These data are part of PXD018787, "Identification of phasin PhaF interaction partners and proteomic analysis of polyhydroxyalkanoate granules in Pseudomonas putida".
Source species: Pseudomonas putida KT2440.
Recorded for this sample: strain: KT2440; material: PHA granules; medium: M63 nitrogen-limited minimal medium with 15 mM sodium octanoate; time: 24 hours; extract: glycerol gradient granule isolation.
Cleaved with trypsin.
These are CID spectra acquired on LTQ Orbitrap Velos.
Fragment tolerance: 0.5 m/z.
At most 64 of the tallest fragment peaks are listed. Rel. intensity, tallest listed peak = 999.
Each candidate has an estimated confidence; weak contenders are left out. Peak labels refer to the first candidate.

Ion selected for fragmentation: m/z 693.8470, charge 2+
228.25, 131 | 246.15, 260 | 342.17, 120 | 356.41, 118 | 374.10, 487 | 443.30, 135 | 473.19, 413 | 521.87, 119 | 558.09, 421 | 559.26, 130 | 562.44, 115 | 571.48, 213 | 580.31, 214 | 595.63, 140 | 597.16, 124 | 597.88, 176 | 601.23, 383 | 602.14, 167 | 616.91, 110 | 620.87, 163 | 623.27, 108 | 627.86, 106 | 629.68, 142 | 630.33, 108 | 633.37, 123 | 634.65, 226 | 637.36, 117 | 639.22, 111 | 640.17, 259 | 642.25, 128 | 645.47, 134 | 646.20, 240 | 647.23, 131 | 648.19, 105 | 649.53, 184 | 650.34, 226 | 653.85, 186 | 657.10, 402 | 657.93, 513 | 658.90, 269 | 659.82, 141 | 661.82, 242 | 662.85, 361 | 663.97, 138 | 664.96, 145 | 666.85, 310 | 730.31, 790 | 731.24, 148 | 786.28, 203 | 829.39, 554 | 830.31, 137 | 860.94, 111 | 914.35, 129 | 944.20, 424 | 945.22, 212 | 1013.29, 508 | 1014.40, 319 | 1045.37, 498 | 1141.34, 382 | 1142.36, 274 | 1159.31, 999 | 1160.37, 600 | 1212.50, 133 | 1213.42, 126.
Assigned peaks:
y(2)	246.15
b(3)	342.17
y(3)	374.10
b(4)	443.30
y(4)	473.19
b(5)	558.09
b(5) M+1	559.26
y(10) 2+	580.31
y(5)	601.23
y(5) M+1	602.14
y(11) 2+	629.68
b(6)-H2O	639.22
b(6)-NH3	640.17
b(6)	657.10
y(6)	730.31
y(6) M+1	731.24
b(7)	786.28
y(7)	829.39
y(7) M+1	830.31
b(8)	914.35
y(8)	944.20
y(8) M+1	945.22
b(9)	1013.29
b(9) M+1	1014.40
y(9)	1045.37
b(10)	1141.34
b(10) M+1	1142.36
y(10)	1159.31
y(10) M+1	1160.37
b(11)	1212.50
b(11) M+1	1213.42
Likeliest peptide: [Carbamidomethyl]-AVNTDVEQVQAR
Conf.: fair, 75%
Competing matches: anything else, speculative, 25%
Measured neutral mass: 1385.679 Da